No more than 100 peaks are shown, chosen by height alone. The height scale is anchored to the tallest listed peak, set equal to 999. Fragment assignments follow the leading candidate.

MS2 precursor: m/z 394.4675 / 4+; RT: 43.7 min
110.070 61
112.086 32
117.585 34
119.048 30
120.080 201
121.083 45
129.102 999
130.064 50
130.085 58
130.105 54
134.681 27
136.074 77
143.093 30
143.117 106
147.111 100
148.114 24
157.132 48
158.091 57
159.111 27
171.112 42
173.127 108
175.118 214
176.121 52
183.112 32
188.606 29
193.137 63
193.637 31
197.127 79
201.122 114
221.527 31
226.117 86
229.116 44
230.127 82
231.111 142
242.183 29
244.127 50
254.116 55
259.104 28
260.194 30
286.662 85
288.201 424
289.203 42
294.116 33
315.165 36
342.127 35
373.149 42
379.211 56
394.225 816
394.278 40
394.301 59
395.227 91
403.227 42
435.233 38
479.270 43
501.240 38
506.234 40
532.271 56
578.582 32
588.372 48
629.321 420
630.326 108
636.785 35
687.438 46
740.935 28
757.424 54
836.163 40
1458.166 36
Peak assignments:
112.09 R-NH3 immonium
120.08 F immonium
121.08 F immonium 13C
158.09 y1-NH3
175.12 y1
176.12 y1 13C
259.10 b2-NH3
288.20 y2
289.20 y2 13C
315.17 y5^2
342.13 internal PED
373.15 b3-H2O
379.21 y6^2
403.23 y3
479.27 y8^2
501.24 b4-H2O
532.27 y4
629.32 y5
630.33 y5 13C
757.42 y6
Best hit: QFDKVSLKPEDLR, confident, 99%
Error: -3.5 ppm
Share of listed intensity explained: 32%
Source protein: Histidinol dehydrogenase (hisD, A0A0K2G8J1)
Neutral mass: 1573.841 Da
Residues the ladder does not order: Q1-V5, S6-L7

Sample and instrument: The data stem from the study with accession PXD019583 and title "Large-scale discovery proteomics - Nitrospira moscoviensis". In terms of species, the sample is from Nitrospira moscoviensis. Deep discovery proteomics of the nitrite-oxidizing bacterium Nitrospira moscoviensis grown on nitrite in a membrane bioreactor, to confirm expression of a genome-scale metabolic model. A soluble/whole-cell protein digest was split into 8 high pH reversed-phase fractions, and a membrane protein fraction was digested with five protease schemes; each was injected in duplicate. Conditions of this sample: run type: fraction series; strain: M-1; genome: NZ_CP011801.1; material: cells; medium: NOB mineral salts medium with nitrite; setting: membrane bioreactor, steady state; extract: soluble protein fraction, high pH reversed-phase fractionated; fraction: high pH fraction 4. Digestion enzyme: trypsin. Spectra were acquired on Q Exactive.